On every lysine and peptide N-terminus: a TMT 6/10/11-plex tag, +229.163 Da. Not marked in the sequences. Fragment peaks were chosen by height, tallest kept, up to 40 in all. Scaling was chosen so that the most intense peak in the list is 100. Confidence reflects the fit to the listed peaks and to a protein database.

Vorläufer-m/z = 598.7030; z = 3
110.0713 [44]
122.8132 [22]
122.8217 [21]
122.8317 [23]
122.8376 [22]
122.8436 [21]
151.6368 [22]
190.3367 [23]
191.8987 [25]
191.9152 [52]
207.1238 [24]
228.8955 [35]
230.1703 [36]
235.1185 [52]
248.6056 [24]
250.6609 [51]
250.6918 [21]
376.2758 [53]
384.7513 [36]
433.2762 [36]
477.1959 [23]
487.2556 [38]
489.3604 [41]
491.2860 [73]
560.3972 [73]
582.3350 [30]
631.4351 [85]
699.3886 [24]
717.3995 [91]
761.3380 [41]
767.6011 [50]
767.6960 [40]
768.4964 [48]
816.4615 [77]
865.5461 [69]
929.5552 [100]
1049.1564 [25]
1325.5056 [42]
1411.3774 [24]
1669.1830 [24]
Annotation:
ion	m/z
b7	929.5552
b5	717.3995
y4	631.4351
b6	816.4615
y3	560.3972
y6	865.5461
y1	376.2758
int(PH)	235.1185
y5	768.4964
H immonium	110.0713
y2	489.3604
y6++	433.2762
y5++	384.7513
intact tag	230.1703
b9++	582.3350
int(PH-CO)	207.1238
b5-H2O	699.3886
Best candidate: DIGTTVLPHAALK
Assignment confidence: very strong
Close rivals: none in contention
Modified residues: only the fixed ones; Intensity explained: 55%; Cleavages seen: 8 of 12; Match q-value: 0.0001; Taxon: Lacticaseibacillus rhamnosus

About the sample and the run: Biological source: Lacticaseibacillus rhamnosus. Sample details: strain: BS-Pro-8 (KCTC 15876BP); material: bacterial vesicles (extracellular vesicles and cell-derived vesicles, pooled); method: TMT 6-plex, nano-LC C18, Orbitrap Exploris 480; tmt channels: extracellular vesicles and cell-derived vesicles. Digestion was done with trypsin. The data were collected using HCD fragmentation.